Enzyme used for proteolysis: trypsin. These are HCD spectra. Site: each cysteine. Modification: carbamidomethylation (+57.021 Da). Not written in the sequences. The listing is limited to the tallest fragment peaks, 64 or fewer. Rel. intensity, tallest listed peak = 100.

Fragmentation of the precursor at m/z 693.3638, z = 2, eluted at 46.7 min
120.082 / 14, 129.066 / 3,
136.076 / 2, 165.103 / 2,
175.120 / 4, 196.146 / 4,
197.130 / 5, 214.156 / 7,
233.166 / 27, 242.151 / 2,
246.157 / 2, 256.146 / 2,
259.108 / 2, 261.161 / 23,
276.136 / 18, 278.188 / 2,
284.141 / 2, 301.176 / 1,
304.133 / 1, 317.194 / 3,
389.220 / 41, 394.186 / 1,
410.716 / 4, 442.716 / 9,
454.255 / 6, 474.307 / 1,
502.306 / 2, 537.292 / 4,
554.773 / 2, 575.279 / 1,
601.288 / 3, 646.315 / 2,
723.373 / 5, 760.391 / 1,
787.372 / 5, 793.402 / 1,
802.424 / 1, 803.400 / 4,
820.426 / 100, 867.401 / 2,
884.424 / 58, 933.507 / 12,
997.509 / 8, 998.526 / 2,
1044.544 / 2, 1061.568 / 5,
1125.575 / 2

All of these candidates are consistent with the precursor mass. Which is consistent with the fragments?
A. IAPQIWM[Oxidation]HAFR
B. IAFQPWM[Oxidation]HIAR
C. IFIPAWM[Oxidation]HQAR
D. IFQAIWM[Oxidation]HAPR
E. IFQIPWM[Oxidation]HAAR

E
Count the b and y ions that match: 1 for A, 2 for B, 4 for C, 5 for D and 14 for E.

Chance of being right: 99%
Annotation:
120.082  Imm-F
175.120  y1+
214.156  int QI-CO
233.166  a2+
242.151  int QI
246.157  y2+
256.146  int PW-CO
261.161  b2+
276.136  int FQ
284.141  int PW
317.194  y3+
389.220  b3+
394.186  y6++
410.716  y7-CH4SO++
442.716  y7++
454.255  y4+
474.307  a4+
502.306  b4+
537.292  y5-CH4SO+
554.773  y9-NH3++
601.288  y5+
723.373  y6-CH4SO+
787.372  y6+
820.426  y7-CH4SO+
867.401  y7-NH3+
884.424  y7+
933.507  y8-CH4SO+
997.509  y8+
1061.568  y9-CH4SO+
1125.575  y9+